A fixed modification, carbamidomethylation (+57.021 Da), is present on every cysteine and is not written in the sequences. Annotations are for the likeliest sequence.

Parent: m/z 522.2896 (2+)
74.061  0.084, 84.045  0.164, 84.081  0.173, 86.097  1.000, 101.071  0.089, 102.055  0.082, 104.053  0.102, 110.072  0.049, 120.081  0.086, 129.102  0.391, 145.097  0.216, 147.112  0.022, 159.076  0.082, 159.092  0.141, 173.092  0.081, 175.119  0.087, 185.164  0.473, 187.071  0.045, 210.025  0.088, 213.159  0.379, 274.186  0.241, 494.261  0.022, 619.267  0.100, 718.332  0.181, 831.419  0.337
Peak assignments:
| m/z | ion |
|---|---|
| 175.119 | y1 +R |
| 274.186 | y2 +V |
| 619.267 | y5 +DDD |
| 718.332 | y6 +V |
| 831.419 | y7 +L |
| 213.159 | b2 +VL |
| 185.164 | a2 |
| 86.097 | L/I immonium |
Peptide call: VLLVDDDVR, probability 99%
Modified residues: none
Precursor mass error: -1.2 ppm
Explained intensity: 59%
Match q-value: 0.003
Species: Pseudomonas putida
Residues the ladder does not order: V1-L2

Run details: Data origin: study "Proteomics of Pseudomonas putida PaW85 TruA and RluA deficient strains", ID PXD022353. In terms of species, the sample is from Pseudomonas putida KT2440. Sample conditions: strain: PaW85 (KT2440 isogenic); material: whole cells; genotype: rluA deletion; medium: M9 glucose + casamino acids; time: mid-log phase. The peptides come from proteins digested with trypsin. Source instrument: LTQ Orbitrap XL.